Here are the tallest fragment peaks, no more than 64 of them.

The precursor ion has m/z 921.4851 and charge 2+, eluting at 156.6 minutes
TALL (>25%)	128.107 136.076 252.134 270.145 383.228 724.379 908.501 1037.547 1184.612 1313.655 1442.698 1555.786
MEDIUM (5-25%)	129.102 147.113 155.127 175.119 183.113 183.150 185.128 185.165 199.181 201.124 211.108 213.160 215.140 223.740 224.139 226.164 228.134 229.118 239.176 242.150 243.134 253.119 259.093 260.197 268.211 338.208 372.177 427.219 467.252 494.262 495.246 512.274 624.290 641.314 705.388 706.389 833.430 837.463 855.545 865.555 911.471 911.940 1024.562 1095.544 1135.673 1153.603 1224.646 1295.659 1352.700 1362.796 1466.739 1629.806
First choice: IVYGGGAAEISC(nem)SLAVAK(+8) (near certain)
Modified residues: N-ethylmaleimide on C12 and a heavy SILAC label on K18
Chemical formula: C75[13C]6H132N18[15N]2O26S
Intensity explained: 17%
Order taken from the database: I1-V2, G6-A7, S11-V16
Ion assignments: {"y1": 155.127, "y2": 226.164, "y8": 911.471, "y9": 1024.562, "y10": 1153.603, "y11": 1224.646, "y13": 1352.700, "y15": 1466.739, "y16": 1629.806, "b2": 213.160, "a2": 185.165, "imm(Y)": 136.076}

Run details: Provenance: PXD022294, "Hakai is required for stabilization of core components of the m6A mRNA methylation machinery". Sample origin: Drosophila melanogaster. Digestion protease: trypsin. The spectra come from Q Exactive Plus, and fragmentation was by HCD.